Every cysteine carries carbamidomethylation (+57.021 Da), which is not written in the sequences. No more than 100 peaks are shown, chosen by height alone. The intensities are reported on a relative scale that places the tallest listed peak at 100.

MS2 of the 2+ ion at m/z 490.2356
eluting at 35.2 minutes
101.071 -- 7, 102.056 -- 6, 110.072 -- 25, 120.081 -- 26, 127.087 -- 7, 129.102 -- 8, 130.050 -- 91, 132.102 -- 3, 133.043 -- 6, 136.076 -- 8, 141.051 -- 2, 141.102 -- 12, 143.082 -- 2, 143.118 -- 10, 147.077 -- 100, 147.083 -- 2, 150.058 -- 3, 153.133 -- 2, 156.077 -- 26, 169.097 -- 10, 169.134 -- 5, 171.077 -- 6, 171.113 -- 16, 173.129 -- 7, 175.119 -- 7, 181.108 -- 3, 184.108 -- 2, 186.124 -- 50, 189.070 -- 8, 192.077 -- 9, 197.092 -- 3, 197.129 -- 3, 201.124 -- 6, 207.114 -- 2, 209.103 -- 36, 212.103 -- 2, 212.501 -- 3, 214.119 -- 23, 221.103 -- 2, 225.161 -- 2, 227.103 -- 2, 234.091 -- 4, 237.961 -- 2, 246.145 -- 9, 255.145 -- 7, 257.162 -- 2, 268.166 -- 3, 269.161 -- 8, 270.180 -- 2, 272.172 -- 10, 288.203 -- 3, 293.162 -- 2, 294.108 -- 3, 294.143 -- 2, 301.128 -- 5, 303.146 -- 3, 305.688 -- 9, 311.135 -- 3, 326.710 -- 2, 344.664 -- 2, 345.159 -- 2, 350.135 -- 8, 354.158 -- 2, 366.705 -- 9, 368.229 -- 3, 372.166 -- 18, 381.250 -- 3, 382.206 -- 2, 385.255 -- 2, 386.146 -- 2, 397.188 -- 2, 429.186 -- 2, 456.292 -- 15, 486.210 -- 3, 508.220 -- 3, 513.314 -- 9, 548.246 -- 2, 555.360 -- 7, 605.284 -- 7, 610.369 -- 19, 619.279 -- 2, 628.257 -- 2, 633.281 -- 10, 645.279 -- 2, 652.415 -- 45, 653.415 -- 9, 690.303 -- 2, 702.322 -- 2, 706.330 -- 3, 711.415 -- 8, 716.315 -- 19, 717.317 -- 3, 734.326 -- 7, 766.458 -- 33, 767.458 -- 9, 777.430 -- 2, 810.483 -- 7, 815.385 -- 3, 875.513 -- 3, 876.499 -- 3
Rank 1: AHYGGFTVQ (prob. 99%)
Theoretical neutral mass: 978.4559 Da
Error: +0.7 ppm
Intensity explained: 43%
Cleavages seen: 7 of 8
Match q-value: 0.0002
Specificity: one end was not made by the enzyme
Order taken from the database: A1-H2
Peak labels:
| m/z | ion |
|---|---|
| 147.08 | y1+ |
| 130.05 | y1-NH3+ |
| 209.10 | b2+ |
| 120.08 | imm. F |
| 110.07 | imm. H |
| 716.32 | b7-H2O+ |
| 372.17 | b3+ |
| 633.28 | b6+ |
| 246.15 | y2+ |
| 136.08 | imm. Y |
| 734.33 | b7+ |
| 173.13 | int. TV-CO |
| 605.28 | a6+ |
| 101.07 | imm. Q |
| 201.12 | int. TV |
| 301.13 | int. HY |
| 717.32 | b7-H2O+ 13C |
| 486.21 | b5+ |
| 815.39 | b8-H2O+ |
| 181.11 | a2+ |
| 706.33 | a7+ |
| 429.19 | b4+ |
| 354.16 | b3-H2O+ |

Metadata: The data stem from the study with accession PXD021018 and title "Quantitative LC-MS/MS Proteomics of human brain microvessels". Organism: Homo sapiens. Sample conditions: material: brain microvessels; extract: tryptic peptides (FASP). Digestion enzyme: trypsin. Note that the data were acquired on Q Exactive HF with HCD fragmentation.